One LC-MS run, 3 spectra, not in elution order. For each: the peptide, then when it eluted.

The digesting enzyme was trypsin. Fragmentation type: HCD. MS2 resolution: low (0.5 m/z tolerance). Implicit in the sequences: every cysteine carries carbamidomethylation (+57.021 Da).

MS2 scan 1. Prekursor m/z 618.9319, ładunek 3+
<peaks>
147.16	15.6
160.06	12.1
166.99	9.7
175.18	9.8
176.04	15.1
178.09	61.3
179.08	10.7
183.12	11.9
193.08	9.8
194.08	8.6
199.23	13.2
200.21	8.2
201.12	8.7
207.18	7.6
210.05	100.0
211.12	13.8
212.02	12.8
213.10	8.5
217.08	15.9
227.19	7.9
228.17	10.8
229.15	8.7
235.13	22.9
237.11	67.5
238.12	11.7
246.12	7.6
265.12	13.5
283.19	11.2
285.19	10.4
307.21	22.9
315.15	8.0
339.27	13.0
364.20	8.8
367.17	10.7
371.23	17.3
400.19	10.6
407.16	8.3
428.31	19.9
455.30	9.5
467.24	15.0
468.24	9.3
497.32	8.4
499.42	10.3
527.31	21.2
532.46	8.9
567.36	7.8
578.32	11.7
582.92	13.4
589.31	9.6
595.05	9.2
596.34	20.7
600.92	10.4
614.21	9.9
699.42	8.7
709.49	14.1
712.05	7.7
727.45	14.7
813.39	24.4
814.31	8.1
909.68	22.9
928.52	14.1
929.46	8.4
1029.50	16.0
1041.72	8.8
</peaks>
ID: CPLGVSLVTDGCECCK
Estimated confidence: 99%
Annotation:
147.16  y1
307.21  y2
371.23  b3
407.16  y6^2
428.31  b4
467.24  y3
527.31  b5
578.32  y4-H2O
596.34  y4 or b6-H2O
699.42  a7
727.45  b7
813.39  y6
814.31  y6 13C
1029.50  y8
RT: 58.6 min

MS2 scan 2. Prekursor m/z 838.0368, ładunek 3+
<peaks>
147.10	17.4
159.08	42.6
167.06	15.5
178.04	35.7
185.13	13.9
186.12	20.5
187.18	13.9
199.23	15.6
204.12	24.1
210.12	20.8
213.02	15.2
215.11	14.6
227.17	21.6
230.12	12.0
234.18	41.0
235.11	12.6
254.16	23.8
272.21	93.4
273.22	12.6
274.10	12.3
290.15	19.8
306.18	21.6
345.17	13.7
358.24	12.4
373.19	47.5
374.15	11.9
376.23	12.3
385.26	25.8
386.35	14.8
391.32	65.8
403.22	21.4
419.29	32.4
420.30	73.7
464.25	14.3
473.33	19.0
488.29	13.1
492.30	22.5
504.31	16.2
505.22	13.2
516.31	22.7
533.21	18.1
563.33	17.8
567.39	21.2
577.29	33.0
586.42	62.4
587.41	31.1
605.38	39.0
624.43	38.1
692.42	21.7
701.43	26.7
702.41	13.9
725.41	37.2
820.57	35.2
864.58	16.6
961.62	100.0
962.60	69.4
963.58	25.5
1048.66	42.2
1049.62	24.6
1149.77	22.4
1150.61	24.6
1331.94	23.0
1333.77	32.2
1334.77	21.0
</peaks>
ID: SAIIMMCPDCPSTSPYDLSNPR
Estimated confidence: 99%
Annotation:
159.08  b2
254.16  b3-H2O or y2-H2O
272.21  y2 or b3
385.26  b4
473.33  y4
516.31  b5
586.42  y5
587.41  y5 13C
701.43  y6
702.41  y6 13C
864.58  y7
961.62  y8
962.60  y8 13C
1048.66  y9
1049.62  y9 13C
1333.77  y12
1334.77  y12 13C
RT: 72.0 min

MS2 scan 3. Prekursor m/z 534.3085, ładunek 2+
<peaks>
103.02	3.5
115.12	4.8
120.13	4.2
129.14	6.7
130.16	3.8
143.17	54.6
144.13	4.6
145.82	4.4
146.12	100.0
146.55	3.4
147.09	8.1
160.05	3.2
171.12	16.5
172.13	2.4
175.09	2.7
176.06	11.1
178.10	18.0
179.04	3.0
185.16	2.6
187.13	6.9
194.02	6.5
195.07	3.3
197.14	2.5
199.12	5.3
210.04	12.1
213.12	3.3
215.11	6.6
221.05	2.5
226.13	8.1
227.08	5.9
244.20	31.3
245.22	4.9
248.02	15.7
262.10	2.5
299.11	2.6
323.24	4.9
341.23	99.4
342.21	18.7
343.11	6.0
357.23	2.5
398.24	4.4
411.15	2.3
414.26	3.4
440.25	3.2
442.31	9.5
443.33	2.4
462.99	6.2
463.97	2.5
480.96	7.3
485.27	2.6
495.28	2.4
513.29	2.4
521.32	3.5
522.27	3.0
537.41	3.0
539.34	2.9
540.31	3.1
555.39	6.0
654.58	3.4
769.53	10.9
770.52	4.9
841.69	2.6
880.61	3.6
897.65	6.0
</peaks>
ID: GLQDVLTPPK
Estimated confidence: 99%
Annotation:
129.14  y1-H2O
143.17  a2
171.12  b2
226.13  y2-H2O
244.20  y2
299.11  b3
323.24  y3-H2O
341.23  y3
414.26  b4
442.31  y4
443.33  y4 13C
485.27  a5
495.28  b5-H2O
513.29  b5
537.41  y5-H2O
555.39  y5
769.53  y7
770.52  y7 13C
RT: 55.4 min